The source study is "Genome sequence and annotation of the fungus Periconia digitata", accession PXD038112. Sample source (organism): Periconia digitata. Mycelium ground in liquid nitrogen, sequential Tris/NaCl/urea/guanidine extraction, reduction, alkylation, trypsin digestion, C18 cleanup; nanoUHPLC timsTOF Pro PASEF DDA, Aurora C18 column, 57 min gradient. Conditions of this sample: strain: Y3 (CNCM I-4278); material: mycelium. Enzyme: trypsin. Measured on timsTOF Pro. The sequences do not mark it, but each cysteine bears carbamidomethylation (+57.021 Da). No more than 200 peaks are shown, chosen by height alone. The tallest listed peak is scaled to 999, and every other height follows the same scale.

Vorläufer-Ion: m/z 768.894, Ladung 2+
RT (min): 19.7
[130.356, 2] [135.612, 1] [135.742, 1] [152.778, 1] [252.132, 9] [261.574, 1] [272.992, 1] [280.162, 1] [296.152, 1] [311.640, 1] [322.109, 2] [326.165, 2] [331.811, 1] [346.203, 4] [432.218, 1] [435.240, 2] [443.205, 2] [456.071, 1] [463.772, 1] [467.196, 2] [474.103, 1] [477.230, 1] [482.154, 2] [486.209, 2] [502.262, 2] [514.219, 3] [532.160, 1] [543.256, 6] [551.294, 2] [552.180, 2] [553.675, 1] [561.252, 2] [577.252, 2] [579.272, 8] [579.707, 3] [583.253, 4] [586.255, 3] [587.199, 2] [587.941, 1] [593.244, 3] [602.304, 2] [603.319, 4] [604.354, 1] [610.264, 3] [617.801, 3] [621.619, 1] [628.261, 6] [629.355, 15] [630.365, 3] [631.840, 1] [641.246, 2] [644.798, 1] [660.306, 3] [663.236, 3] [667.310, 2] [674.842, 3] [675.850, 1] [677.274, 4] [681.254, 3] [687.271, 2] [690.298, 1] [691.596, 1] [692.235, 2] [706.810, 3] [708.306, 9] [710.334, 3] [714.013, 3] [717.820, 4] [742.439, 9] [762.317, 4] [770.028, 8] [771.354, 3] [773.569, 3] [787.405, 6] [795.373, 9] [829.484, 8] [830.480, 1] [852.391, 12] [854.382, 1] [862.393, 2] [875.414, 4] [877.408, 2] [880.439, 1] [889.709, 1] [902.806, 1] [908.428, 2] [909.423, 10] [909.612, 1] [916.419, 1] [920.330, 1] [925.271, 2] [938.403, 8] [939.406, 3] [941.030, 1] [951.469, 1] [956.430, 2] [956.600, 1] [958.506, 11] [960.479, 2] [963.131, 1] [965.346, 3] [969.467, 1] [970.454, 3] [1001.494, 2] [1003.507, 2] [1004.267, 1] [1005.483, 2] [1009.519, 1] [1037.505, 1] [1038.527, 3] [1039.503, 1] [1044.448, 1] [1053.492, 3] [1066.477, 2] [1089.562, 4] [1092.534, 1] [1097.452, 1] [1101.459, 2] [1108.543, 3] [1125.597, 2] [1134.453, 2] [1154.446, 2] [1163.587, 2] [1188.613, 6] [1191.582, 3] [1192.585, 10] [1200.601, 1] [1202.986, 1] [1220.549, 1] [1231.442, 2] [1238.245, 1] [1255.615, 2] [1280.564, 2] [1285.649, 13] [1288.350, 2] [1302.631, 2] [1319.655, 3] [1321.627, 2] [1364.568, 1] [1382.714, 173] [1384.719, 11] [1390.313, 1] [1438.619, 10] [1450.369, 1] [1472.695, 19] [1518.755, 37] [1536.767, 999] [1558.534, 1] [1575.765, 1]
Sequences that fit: {"GPPPTEESLPSVQAK": "fairly confident"}
Mods: none | Formula: C67H109N17O24 | Calculated monoisotopic mass: 1535.7831 Da | Bonds covered: 11 of 14 | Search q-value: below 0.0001 | Protein match: Uncharacterized protein (PDIGIT_LOCUS2303, A0A9W4XEZ2) | Residues: 334-348 | Taxon: Periconia digitata | Observed mass: 1535.773 Da | Order not shown by the fragments: G1-P2, T5-E6, A14-K15
Peak annotations:
346.203,y(3)
629.355,y(6)
742.439,y(7)
829.484,y(8)
958.506,y(9)
1188.613,y(11)
1285.649,y(12)
1382.714,y(13)
252.132,b(3)
579.272,b(6)
708.306,b(7)
908.428,b(9)
1005.483,b(10)
1092.534,b(11)
1191.582,b(12)
1319.655,b(13)
432.218,b(5)-H2O
690.298,b(7)-H2O
1302.631,b(13)-NH3
880.439,a(9)
1163.587,a(12)
830.480,y(8)+i